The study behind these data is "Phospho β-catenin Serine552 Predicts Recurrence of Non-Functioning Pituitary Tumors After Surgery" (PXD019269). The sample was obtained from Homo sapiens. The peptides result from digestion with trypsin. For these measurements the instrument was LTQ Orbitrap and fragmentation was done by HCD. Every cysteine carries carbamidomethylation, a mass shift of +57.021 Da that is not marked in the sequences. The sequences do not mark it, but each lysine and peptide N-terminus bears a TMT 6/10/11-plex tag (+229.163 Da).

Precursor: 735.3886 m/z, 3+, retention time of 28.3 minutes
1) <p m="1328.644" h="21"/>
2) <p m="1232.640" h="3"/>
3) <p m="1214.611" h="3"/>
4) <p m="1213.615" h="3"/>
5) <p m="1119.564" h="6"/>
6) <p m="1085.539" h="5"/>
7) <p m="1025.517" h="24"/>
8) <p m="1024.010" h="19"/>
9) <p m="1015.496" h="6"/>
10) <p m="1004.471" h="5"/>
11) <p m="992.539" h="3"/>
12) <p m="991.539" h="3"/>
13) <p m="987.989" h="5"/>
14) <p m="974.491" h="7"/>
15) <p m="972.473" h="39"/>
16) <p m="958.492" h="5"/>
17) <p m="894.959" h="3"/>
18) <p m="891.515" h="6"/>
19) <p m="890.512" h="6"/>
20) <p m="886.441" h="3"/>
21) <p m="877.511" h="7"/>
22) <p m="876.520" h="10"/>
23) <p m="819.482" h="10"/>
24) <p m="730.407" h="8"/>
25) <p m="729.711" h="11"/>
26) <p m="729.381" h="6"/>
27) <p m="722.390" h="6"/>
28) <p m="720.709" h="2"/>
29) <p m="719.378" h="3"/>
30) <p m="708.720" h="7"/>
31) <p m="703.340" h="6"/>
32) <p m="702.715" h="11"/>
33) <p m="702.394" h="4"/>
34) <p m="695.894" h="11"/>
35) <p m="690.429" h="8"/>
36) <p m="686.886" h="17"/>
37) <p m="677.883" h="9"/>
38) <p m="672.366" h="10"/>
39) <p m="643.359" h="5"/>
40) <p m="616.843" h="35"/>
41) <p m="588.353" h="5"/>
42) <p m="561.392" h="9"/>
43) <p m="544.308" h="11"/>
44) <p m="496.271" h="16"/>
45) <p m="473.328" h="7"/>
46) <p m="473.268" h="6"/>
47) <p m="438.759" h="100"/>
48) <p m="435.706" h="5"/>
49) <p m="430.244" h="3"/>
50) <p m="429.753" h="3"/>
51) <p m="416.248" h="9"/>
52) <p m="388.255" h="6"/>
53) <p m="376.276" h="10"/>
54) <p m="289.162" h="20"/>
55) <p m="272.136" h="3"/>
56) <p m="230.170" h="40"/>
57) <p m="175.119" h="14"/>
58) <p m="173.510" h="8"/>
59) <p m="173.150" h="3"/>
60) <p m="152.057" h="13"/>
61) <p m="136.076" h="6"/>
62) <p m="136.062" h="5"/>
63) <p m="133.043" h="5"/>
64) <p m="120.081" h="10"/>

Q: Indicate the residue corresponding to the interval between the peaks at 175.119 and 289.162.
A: The residue mass of asparagine (N) is 114.043, which matches the gap of 114.043.

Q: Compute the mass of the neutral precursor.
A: Computed: 2203.144 Da. Method: (m/z − 1.00728) × 3.

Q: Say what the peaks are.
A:
175.119  y_1
289.162  y_2
438.759  y_5^2+
991.539  y_6
496.271  y_6^2+
616.843  y_8^2+
894.959  y_13^2+
416.248  b_1
544.308  b_2
672.366  b_3
972.473  b_6
1213.615  b_8
1328.644  b_9
958.492  b_12^2+
272.136  y_2-NH3
429.753  y_5-H2O^2+
430.244  y_5-NH3^2+
886.441  y_13-NH3^2+
388.255  a_1
729.381  precursor-H2O^3+
729.711  precursor-NH3^3+
588.353  int(TKE)
702.394  int(QDTK)
230.170  cleaved tag
992.539  y_6 isotope
1214.611  b_8 isotope

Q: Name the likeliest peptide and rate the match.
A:
#1 WQQQGDLQDTKENR - 99%

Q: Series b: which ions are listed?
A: b1, b2, b3, b6, b8, b9 and b12.